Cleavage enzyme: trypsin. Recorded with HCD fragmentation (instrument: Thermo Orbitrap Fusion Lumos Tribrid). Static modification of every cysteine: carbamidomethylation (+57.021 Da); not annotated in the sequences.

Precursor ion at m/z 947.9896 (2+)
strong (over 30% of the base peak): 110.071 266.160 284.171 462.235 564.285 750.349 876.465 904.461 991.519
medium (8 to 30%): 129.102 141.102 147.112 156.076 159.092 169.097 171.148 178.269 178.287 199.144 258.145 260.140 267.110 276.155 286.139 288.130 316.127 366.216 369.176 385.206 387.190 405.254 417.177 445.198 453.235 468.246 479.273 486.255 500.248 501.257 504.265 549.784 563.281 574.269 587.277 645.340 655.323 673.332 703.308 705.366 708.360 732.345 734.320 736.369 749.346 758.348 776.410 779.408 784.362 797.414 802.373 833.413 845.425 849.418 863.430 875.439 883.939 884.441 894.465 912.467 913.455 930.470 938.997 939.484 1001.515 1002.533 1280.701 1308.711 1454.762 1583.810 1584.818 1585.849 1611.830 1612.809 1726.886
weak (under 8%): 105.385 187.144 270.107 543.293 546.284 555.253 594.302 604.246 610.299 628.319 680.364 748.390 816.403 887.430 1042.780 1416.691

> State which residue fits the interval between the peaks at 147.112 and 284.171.
Gap 137.059: histidine (H), residue mass 137.059.

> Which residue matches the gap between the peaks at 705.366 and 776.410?
Spacing 71.044 -> alanine (A), residue mass 71.037.

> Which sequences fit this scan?
APPGRPEAQPPPLSSEHK
Conf.: 99%

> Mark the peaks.
- 147.11: y1
- 284.17: y2
- 500.25: y4
- 587.28: y5
- 797.41: y7
- 894.47: y8
- 991.52: y9
- 1726.89: y16
- 912.47: y17^2
- 169.10: b2
- 479.27: b5
- 705.37: b7
- 776.41: b8
- 904.46: b9
- 1001.52: b10
- 501.26: b10^2
- 549.78: b11^2
- 1308.71: b13
- 129.10: y1-H2O
- 266.16: y2-H2O
- 779.41: y7-H2O
- 876.47: y8-H2O
- 1612.81: y15-NH3
- 887.43: b9-NH3
- 141.10: a2
- 1280.70: a13
- 939.48: precursor-NH3^2
- 267.11: int(EH)
- 385.21: int(PLSS)
- 110.07: Imm-H

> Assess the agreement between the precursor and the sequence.
m/z (calc) = 947.9921; error = -2.7 ppm.

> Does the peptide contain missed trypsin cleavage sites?
No missed sites.

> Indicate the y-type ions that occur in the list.
y1, y2, y4, y5, y7, y8, y9, y16 and y17.

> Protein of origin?
Neurosecretory protein VGF (VGF, O15240), residues 23 to 40.